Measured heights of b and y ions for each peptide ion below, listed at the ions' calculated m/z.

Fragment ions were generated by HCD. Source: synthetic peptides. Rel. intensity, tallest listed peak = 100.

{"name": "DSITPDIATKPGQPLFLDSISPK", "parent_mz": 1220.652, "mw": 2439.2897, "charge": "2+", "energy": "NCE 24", "x": [244.166, 331.198, 417.198, 531.314, 742.362, 906.517, 1012.557, 1163.139, 1398.763], "rel_int": [40, 20, 20, 40, 20, 40, 80, 40, 100], "ion": ["y2", "y3", "b4", "y5", "b7", "y17^2+", "y19^2+", "y22^2+", "y13"]}

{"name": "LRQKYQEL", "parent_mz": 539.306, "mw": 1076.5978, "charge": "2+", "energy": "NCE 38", "x": [132.102, 270.192, 345.208, 398.251, 409.238, 473.759, 482.764, 526.346, 689.409, 817.468, 946.510, 964.521], "rel_int": [53, 48, 37, 76, 16, 17, 23, 100, 48, 47, 15, 13], "ion": ["y1", "b2", "b5^2+", "b3", "b6^2+", "b7^2+", "y7^2+", "b4", "b5", "b6", "b7", "y7"]}

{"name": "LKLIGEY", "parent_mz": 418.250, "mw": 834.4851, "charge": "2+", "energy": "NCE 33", "x": [182.081, 242.186, 311.124, 355.270, 368.145, 468.354, 481.229, 525.376, 594.313, 654.419, 722.408], "rel_int": [100, 21, 2, 28, 4, 5, 3, 4, 1, 9, 17], "ion": ["y1", "b2", "y2", "b3", "y3", "b4", "y4", "b5", "y5", "b6", "y6"]}

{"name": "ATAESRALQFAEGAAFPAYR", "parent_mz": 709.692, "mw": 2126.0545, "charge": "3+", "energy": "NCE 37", "x": [173.092, 175.119, 253.640, 327.174, 338.182, 409.219, 464.746, 506.272, 538.280, 616.305, 653.341, 687.342, 724.378, 795.415, 800.426, 834.436, 852.436, 877.952, 928.485, 942.474, 977.992, 981.479, 1052.516, 1075.553, 1146.590, 1199.584, 1275.633, 1332.654], "rel_int": [29, 32, 11, 4, 10, 8, 22, 86, 11, 12, 64, 18, 64, 31, 36, 7, 100, 10, 80, 9, 23, 49, 21, 21, 14, 7, 6, 6], "ion": ["b2", "y1", "y4^2+", "y5^2+", "y2", "y3", "b9^2+", "y4", "b10^2+", "b6", "y5", "b7", "y6", "y7", "b8", "y15^2+", "y8", "y16^2+", "b9", "y17^2+", "y18^2+", "y9", "y10", "b10", "b11", "y11", "b12", "b13"]}

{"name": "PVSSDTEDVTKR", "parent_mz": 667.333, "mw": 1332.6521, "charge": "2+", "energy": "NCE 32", "x": [175.119, 197.128, 284.160, 404.262, 486.219, 503.330, 525.757, 569.273, 618.357, 618.807, 747.400, 831.337, 848.447, 963.474, 1050.506, 1137.538, 1236.607], "rel_int": [16, 32, 12, 6, 6, 11, 4, 22, 7, 9, 8, 4, 19, 10, 16, 100, 17], "ion": ["y1", "b2", "b3", "y3", "b5", "y4", "y9^2+", "y10^2+", "y5", "y11^2+", "y6", "b8", "y7", "y8", "y9", "y10", "y11"]}

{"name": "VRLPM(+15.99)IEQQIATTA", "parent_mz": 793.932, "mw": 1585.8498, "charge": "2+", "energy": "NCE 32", "x": [191.103, 256.177, 292.150, 369.261, 428.241, 492.271, 556.300, 604.330, 612.842, 613.349, 648.361, 698.884, 726.433, 855.476, 983.534, 1111.593, 1224.677, 1295.714, 1396.762], "rel_int": [49, 14, 18, 20, 19, 38, 100, 9, 33, 34, 10, 7, 35, 46, 39, 84, 30, 38, 6], "ion": ["y2", "b2", "y3", "b3", "b7^2+", "b8^2+", "b9^2+", "y6", "b10^2+", "b5", "b11^2+", "b12^2+", "b6", "b7", "b8", "b9", "b10", "b11", "b12"]}

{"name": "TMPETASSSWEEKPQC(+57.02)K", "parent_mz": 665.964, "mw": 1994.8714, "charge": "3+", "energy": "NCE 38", "x": [147.113, 233.095, 307.143, 435.202, 532.255, 552.761, 596.277, 639.793, 660.350, 683.309, 718.827, 769.351, 789.392, 918.435, 1104.514, 1191.546, 1278.578, 1365.610], "rel_int": [15, 10, 44, 3, 100, 2, 6, 3, 22, 9, 3, 8, 19, 24, 15, 7, 7, 8], "ion": ["y1", "b2", "y2", "y3", "y4", "y8^2+", "y9^2+", "y10^2+", "y5", "y11^2+", "y12^2+", "y13^2+", "y6", "y7", "y8", "y9", "y10", "y11"]}

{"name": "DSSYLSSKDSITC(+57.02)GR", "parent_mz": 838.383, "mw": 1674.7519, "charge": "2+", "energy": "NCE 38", "x": [175.119, 203.066, 232.140, 290.098, 392.171, 453.162, 468.732, 493.219, 512.248, 555.764, 566.246, 606.303, 612.306, 693.335, 693.838, 737.354, 780.870, 808.362, 936.457, 983.432, 1023.489, 1110.521, 1223.605, 1386.668, 1473.700], "rel_int": [9, 11, 7, 25, 10, 8, 4, 25, 3, 8, 3, 10, 6, 77, 3, 2, 3, 51, 22, 2, 44, 100, 36, 6, 1], "ion": ["y1", "b2", "y2", "b3", "y3", "b4", "y8^2+", "y4", "y9^2+", "y10^2+", "b5", "y5", "y11^2+", "y6", "y12^2+", "y13^2+", "y14^2+", "y7", "y8", "b9", "y9", "y10", "y11", "y12", "y13"]}

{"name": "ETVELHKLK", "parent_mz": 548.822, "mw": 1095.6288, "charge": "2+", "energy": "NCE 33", "x": [147.113, 231.098, 260.197, 319.721, 330.166, 384.242, 388.292, 433.777, 459.209, 484.300, 525.351, 572.293, 638.435, 709.352, 767.477, 837.446, 866.546, 950.531, 967.594], "rel_int": [57, 31, 28, 4, 9, 12, 45, 33, 12, 22, 70, 3, 67, 7, 100, 13, 70, 16, 7], "ion": ["y1", "b2", "y2", "y5^2+", "b3", "y6^2+", "y3", "y7^2+", "b4", "y8^2+", "y4", "b5", "y5", "b6", "y6", "b7", "y7", "b8", "y8"]}

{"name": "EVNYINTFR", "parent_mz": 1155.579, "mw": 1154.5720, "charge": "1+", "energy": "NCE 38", "x": [175.119, 229.118, 322.187, 343.161, 423.235, 506.225, 537.278, 813.425, 1026.537], "rel_int": [53, 23, 14, 100, 10, 38, 13, 8, 8], "ion": ["y1", "b2", "y2", "b3", "y3", "b4", "y4", "y6", "y8"]}

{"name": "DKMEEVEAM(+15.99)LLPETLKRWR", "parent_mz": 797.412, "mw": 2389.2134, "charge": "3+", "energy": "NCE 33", "x": [175.119, 244.129, 361.198, 375.170, 430.267, 504.212, 543.314, 599.856, 633.255, 656.398, 729.916, 765.435, 829.956, 879.490, 944.011, 1008.533, 1074.053, 1085.621], "rel_int": [81, 71, 9, 60, 11, 11, 39, 14, 16, 16, 10, 54, 50, 54, 56, 93, 100, 34], "ion": ["y1", "b2", "y2", "b3", "y6^2+", "b4", "y8^2+", "y9^2+", "b5", "y10^2+", "y11^2+", "y12^2+", "y13^2+", "y14^2+", "y15^2+", "y16^2+", "y17^2+", "y8"]}

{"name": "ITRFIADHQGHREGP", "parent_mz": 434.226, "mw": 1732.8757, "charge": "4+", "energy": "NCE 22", "x": [306.483, 368.504, 390.691, 459.220, 507.255, 516.734, 518.309, 540.938, 552.253, 652.316], "rel_int": [3, 2, 2, 6, 8, 6, 3, 100, 20, 2], "ion": ["y8^3+", "y10^3+", "y7^2+", "y8^2+", "y13^3+", "y9^2+", "b4", "y14^3+", "y10^2+", "y6"]}